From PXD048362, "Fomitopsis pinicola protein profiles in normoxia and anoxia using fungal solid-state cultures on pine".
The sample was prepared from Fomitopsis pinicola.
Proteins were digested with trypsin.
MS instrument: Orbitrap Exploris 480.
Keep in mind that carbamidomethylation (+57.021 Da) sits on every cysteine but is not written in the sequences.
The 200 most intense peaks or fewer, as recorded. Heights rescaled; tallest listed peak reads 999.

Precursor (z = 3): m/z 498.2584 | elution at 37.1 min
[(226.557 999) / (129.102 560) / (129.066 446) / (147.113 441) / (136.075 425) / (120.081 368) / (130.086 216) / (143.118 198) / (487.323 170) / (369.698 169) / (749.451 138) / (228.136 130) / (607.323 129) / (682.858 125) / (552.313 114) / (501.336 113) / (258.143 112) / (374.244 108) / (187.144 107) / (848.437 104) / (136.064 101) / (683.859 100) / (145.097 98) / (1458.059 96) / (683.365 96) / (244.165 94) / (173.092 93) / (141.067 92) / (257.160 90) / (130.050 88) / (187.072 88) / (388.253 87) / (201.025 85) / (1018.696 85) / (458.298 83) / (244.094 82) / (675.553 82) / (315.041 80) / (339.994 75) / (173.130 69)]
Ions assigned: 129.102 y1-H2O+, 129.066 b2+, 147.113 y1+, 136.075 imm Y, 130.086 y1-NH3+, 487.323 y4+, 749.451 y6+, 682.858 y11++, 552.313 y9-NH3++, 374.244 y3+, 683.365 y11++ isotope, 244.165 y4++, 244.094 b3+
Putative IDs:
- GADEQDKYVINIK | 0.99
Modified residues: none | Chemical formula: C65H105N17O23 | Calculated mass: 1491.7569 Da | Intensity explained: 43% | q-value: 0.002 | Measured neutral mass: 1491.753 Da